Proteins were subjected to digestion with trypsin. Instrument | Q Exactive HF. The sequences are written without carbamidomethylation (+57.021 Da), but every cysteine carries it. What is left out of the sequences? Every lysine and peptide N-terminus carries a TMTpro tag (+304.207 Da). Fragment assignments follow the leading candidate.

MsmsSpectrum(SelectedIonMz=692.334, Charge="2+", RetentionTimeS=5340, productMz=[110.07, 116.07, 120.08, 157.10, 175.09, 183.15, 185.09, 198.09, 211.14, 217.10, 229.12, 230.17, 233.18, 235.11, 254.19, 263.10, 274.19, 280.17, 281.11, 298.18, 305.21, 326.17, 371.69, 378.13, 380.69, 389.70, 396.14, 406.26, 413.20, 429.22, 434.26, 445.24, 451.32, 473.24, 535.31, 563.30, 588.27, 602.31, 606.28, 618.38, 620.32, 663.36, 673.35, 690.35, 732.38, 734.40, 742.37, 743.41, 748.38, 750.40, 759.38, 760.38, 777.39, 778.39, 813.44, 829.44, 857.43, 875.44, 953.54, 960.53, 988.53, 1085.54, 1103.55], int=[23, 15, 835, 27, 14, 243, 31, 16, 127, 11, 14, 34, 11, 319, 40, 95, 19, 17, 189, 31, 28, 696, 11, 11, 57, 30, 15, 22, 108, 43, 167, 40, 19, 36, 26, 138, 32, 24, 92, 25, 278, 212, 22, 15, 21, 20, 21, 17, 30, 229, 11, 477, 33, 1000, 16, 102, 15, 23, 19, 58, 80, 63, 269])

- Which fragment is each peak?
  281.11 is y2 +FD, 396.14 is y3 +D, 606.28 is y5 +PL, 434.26 is b1 +E, 563.30 is b2 +E, 620.32 is b3 +G, 778.39 is b5 +AS, 875.44 is b6 +P, 988.53 is b7 +L, 1103.55 is b8 +D, 263.10 is y2-H2O, 378.13 is y3-H2O, 588.27 is y5-H2O, 602.31 is b3-H2O, 673.35 is b4-H2O, 760.38 is b5-H2O, 857.43 is b6-H2O, 1085.54 is b8-H2O, 406.26 is a1, 535.31 is a2, 750.40 is a5, 960.53 is a7, 157.10 is int(SP-CO), 183.15 is int(PL-CO), 185.09 is int(SP), 211.14 is int(PL), 229.12 is int(LD), 280.17 is int(SPL-H2O), 298.18 is int(SPL), 326.17 is int(PLD), 413.20 is int(SPLD), 473.24 is int(PLDF), 120.08 is imm F, 305.21 is cleaved tag

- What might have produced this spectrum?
  EEGASPLDFD, secure

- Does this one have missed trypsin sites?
  Zero.

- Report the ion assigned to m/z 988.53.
  The signal at m/z 988.53 is annotated b7: the first 7 residues (EEGASPL), charge 1+.

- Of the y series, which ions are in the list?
  y2, y3 and y5.

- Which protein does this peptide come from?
  Vesicle-fusing ATPase (Nsf, Q9QUL6), residues 735 to 744.